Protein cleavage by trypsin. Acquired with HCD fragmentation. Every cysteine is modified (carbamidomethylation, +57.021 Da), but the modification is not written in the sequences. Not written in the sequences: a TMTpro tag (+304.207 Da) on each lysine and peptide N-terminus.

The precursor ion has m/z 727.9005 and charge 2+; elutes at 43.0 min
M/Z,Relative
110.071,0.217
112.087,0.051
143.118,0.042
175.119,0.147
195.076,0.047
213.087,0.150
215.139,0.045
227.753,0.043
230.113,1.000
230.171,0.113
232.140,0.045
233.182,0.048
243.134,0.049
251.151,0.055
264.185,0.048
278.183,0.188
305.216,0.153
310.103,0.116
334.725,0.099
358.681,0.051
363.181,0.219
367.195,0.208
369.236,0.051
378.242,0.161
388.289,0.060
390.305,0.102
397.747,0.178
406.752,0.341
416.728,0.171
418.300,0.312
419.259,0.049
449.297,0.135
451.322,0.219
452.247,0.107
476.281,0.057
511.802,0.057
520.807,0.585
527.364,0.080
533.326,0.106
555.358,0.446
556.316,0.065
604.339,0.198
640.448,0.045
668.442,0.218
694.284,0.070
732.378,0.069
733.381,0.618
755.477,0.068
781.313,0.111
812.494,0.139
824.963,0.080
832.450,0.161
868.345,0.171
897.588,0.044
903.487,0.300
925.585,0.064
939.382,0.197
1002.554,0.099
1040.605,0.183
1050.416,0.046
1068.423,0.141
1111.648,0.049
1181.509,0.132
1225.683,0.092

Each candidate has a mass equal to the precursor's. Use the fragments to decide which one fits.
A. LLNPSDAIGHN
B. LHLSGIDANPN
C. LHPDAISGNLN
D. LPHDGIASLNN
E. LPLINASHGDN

Chosen: B (LHLSGIDANPN).

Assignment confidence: 99%
Identified fragments: y2 (230.113); b1 (418.300); b2 (555.358); b3 (668.442); b4 (755.477); b5 (812.494); b5^2 (406.752); b6 (925.585); b7 (1040.605); b7^2 (520.807); b8 (1111.648); b9 (1225.683); y2-NH3 (213.087); b5-H2O^2 (397.747); b7-H2O^2 (511.802); b9-H2O^2 (604.339); a1 (390.305); a2 (527.364); a3 (640.448); a6 (897.588); int(HL) (251.151); H immonium (110.071); intact tag (305.216)